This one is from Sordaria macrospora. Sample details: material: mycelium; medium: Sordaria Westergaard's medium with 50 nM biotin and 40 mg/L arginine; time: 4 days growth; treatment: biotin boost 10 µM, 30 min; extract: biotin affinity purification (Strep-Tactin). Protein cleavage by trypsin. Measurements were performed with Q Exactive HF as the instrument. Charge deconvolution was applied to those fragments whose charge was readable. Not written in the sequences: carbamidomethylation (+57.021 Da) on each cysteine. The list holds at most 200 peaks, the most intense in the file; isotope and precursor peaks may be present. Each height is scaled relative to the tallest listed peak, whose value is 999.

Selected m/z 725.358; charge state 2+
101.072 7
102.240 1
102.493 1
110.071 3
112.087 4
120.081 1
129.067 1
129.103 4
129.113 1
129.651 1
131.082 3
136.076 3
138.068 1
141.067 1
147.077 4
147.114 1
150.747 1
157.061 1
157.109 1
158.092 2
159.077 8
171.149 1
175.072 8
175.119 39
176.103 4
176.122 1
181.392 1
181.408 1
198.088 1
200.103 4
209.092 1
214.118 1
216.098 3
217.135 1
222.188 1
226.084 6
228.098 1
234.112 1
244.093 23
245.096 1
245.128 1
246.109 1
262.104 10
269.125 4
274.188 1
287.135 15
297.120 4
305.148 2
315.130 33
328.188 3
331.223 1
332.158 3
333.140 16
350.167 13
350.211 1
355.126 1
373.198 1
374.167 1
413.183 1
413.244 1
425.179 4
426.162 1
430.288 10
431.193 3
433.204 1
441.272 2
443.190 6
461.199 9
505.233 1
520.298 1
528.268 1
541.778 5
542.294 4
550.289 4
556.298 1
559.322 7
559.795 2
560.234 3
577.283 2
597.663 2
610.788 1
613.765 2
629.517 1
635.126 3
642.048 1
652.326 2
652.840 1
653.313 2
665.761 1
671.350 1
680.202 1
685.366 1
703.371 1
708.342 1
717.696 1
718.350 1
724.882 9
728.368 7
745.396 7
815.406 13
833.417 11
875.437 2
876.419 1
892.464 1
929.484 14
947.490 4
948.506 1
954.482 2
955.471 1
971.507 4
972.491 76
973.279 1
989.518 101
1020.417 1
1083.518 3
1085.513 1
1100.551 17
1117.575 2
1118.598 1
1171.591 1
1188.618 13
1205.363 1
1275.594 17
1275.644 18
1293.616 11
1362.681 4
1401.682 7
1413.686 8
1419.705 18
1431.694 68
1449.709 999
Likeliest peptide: SSSAQPFGEEVRR, 0.90
Chemical formula: C60H96N20O22 | Bond coverage: 10 of 12 | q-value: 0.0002 | From protein: nitric oxide dioxygenase (SMACR_05696, A0A8S8ZP45) | Location: 313-325 | Organism: Sordaria macrospora | Stretches of unproven order: G8-E10
Marked peaks: precursor = 1449.709, y8 = 989.518, y8-NH3 = 972.491, y1 = 175.119, b4-H2O = 315.130, b3-H2O = 244.093, y11 = 1275.644, y9-NH3 = 1100.551, b12 = 1275.594, b4 = 333.140, internal-SAQ = 287.135, y10 = 1188.618, b3 = 262.104, y3 = 430.288, b5 = 461.199, b2 = 175.072, y6-NH3 = 728.368, immonium Q = 101.072, y6 = 745.396, b5-H2O = 443.190, internal-SAQ-H2O = 269.125, y12 = 1362.681, immonium R-NH3 = 112.087, a2 = 147.077, y8-H2O = 971.507, y9-H2O^2+ = 550.289, internal-PFGEE = 560.234, internal-PFGE = 431.193, a4 = 305.148, y1-NH3 = 158.092, y9 = 1117.575, y7-NH3 = 875.437, b2-H2O = 157.061, y1 M+1 = 176.122, internal-SSA-H2O = 228.098, y1-H2O = 157.109, y7 = 892.464, y5-NH3 = 671.350, y2 = 331.223, immonium F = 120.081, y6^2+ = 373.198, y10-NH3 = 1171.591, internal-SSAQ = 374.167, b10 = 1020.417, a5 = 433.204, b3-H2O M+1 = 245.096, immonium R = 129.113, internal-SSA = 246.109, a3 = 234.112